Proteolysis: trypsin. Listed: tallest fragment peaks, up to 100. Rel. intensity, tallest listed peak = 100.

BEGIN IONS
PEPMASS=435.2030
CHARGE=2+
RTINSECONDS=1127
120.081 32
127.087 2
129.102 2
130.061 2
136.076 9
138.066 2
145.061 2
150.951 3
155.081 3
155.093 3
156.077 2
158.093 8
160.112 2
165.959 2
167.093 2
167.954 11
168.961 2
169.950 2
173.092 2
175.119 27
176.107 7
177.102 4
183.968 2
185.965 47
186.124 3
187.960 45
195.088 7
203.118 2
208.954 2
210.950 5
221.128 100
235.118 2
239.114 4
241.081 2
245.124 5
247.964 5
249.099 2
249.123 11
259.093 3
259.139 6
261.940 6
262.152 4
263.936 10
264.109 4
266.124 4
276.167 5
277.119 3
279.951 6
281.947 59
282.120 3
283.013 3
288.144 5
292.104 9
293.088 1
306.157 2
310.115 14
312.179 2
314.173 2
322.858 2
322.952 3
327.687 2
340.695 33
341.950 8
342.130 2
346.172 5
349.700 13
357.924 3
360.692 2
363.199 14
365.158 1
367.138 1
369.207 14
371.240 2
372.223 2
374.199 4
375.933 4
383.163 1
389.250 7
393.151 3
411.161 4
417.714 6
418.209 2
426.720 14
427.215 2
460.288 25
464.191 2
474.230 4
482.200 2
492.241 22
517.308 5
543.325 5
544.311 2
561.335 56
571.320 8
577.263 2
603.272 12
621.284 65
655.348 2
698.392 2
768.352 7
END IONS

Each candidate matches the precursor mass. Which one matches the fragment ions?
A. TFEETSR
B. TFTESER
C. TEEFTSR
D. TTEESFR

(A)
How many b and y ions match? 7 for A, 4 for B, 4 for C and 2 for D.

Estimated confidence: 99%
Peak assignments: 120.081 Imm-F; 158.093 y1-NH3+; 175.119 y1+; 221.128 a2+; 245.124 y2-NH3+; 249.123 b2+; 262.152 y2+; 346.172 y3-NH3+; 363.199 y3+; 474.230 y4-H2O+; 492.241 y4+; 603.272 y5-H2O+; 621.284 y5+; 768.352 y6+